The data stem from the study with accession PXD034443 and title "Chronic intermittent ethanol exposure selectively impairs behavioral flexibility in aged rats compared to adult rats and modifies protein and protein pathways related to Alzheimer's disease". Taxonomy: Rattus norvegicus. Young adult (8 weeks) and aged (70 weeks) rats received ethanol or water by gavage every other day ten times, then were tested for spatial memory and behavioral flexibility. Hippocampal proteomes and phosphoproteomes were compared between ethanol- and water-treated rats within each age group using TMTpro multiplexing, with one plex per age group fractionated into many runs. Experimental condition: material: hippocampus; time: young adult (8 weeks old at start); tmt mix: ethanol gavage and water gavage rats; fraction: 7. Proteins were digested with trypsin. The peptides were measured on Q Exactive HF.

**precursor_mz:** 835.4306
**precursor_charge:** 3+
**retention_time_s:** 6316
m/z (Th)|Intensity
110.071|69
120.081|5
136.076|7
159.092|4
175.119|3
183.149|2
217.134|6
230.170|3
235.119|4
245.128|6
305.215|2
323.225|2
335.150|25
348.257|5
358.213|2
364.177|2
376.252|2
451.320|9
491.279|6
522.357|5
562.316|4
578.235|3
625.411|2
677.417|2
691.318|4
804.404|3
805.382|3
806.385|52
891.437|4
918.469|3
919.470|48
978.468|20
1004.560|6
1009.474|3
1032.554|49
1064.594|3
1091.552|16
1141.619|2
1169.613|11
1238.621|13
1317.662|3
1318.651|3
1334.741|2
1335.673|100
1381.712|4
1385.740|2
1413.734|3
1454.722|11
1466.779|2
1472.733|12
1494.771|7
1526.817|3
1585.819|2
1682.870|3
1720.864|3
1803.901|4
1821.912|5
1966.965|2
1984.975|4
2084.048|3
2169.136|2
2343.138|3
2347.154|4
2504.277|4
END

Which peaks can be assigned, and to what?
175.119 = y1 +R | 335.150 = y2 +C(cam) | 578.235 = y4 +QD | 691.318 = y5 +L | 804.404 = y6 +I | 891.437 = y7 +S | 978.468 = y8 +S | 1091.552 = y9 +L | 1238.621 = y10 +F | 1335.673 = y11 +P | 1472.733 = y12 +H | 1585.819 = y13 +L | 376.252 = b1 +(tmtpro)-A | 491.279 = b2 +D | 562.316 = b3 +A | 806.385 = b5 +ED | 919.470 = b6 +L | 1032.554 = b7 +L | 1169.613 = b8 +H | 1413.734 = b10 +PF | 1526.817 = b11 +L | 1317.662 = y11-H2O | 1318.651 = y11-NH3 | 1454.722 = y12-H2O | 1682.870 = b13-H2O | 348.257 = a1 | 1004.560 = a7 | 1141.619 = a8 | 1385.740 = a10 | 2504.277 = prec | 217.134 = PF-CO internal | 235.119 = HP internal | 245.128 = PF internal | 358.213 = PFL internal | 110.071 = imm. H | 120.081 = imm. F | 305.215 = tag ion

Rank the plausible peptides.
(tmtpro)-ADAEDLLHPFLSSILQDC(cam)R
Confidence in the match: 99%
Alternative assignments: n/a

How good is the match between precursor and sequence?
A theoretical m/z of 835.4307 puts the error at -0.1 ppm.

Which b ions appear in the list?
b1, b2, b3, b5, b6, b7, b8, b10 and b11.

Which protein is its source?
MMS19 nucleotide excision repair protein (Mms19, M0R6T4), residues 340 to 358; number of other genes with the same peptide: 1.